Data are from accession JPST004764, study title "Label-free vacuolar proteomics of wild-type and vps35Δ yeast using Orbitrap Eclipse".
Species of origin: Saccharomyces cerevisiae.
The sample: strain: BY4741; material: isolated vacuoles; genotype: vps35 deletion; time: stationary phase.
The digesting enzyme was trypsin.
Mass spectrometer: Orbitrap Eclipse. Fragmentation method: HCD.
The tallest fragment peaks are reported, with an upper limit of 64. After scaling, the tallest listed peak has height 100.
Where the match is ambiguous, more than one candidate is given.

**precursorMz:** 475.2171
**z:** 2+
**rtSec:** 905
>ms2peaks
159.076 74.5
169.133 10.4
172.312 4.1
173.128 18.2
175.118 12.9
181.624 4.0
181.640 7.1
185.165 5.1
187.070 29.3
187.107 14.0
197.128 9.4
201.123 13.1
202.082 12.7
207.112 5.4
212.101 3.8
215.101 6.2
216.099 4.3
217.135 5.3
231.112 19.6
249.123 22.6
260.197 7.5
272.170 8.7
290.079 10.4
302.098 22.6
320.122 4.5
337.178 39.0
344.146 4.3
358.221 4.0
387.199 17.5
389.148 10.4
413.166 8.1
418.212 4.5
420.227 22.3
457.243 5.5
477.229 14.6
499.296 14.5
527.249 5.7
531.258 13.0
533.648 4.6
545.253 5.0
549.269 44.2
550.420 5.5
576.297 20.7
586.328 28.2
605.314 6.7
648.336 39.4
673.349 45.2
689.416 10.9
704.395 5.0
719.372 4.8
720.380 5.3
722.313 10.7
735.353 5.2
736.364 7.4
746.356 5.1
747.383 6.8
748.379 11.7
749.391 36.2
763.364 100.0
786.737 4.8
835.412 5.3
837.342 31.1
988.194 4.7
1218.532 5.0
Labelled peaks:
m/z 260.197: y2 +IK
m/z 420.227: y3 +C[Carbamidomethyl]
m/z 549.269: y4 +E
m/z 648.336: y5 +V
m/z 763.364: y6 +D
m/z 187.070: b2 +DA
m/z 302.098: b3 +D
m/z 531.258: y4-H2O
m/z 159.076: a2
m/z 344.146: int DVE
m/z 389.148: int VEC[Carbamidomethyl]
Interpretation: DADVEC[Carbamidomethyl]IK (99%)
Chemical formula: C38H64N10O16S | Intensity explained: 38% | Protein match: Nucleoporin NUP192 (NUP192, P47054) | Position in protein: 1274-1281 | Taxon: Saccharomyces cerevisiae